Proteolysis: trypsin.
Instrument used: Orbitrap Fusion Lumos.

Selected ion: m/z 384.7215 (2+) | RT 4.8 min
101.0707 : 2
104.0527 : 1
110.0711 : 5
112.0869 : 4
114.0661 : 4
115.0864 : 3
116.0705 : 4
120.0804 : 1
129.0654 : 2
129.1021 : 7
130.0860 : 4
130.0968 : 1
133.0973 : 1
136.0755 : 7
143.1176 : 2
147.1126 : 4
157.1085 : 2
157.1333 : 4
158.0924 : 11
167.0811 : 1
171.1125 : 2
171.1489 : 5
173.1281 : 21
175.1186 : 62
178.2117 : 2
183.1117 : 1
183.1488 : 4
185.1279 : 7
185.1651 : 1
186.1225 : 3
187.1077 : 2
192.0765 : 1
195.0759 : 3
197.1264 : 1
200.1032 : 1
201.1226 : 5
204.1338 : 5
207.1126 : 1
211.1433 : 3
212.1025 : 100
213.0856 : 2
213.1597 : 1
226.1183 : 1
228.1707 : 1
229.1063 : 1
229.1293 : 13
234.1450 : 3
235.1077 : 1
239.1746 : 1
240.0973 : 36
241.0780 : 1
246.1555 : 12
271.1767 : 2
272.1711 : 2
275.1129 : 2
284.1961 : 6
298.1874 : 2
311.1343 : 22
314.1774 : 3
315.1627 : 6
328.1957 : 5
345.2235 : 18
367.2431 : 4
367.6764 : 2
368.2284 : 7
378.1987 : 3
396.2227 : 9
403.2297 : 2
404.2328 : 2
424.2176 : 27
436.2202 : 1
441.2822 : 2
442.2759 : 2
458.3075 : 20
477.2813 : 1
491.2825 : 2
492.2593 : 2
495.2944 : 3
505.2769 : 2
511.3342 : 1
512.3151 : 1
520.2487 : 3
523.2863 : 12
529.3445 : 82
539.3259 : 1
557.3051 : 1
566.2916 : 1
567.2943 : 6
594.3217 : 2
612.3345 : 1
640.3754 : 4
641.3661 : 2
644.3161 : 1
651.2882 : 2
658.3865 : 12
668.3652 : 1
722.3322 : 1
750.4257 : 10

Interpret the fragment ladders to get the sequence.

Charge 2+ and m/z 384.7215 put the neutral mass of the precursor at 767.428 Da.

Starting from water plus a proton (19.018), the y series reads from the C-terminus:
y1 175.1186: +156.1008 = R
y3 345.2235: +170.1049 = a gap that could be A + V, or G + L/I
y4 442.2759: +97.0524 = P
y6 640.3754: +198.0995 = a gap that could be P + T
Between the last y ion and the whole peptide (MH+): 128.06 = Q

b series, read from the N-terminus, starting from a proton (1.007):
b2 226.1183: +225.1110 = a gap that could be P + Q
b4 424.2176: +198.0993 = a gap that could be P + T
b6 594.3217: +170.1041 = a gap that could be A + V, or G + L/I
Remaining mass between the last b ion and MH+ - H2O: 156.10 = R

The complement of y 640.3754 lies 97.05 from b 226.1183: P
The complement of y 442.2759 lies 101.05 from b 226.1183: T

That gives QPTP<gap 170.1041>R; these steps do not settle the rest.

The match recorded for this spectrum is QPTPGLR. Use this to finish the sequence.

- GL: calculated 170.106, observed 170.1041
The whole peptide comes to 767.429 Da, against 767.428 measured.

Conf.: probable
Interpreted peaks: 101.07 (a1+), 112.09 (imm R-NH3), 157.11 (y1-H2O+), 158.09 (y1-NH3+), 175.12 (y1+), 226.12 (b2+), 271.18 (y2-NH3+), 328.20 (y3-NH3+), 345.22 (y3+), 396.22 (a4+), 424.22 (b4+), 442.28 (y4+), 594.32 (b6+), 640.38 (y6+)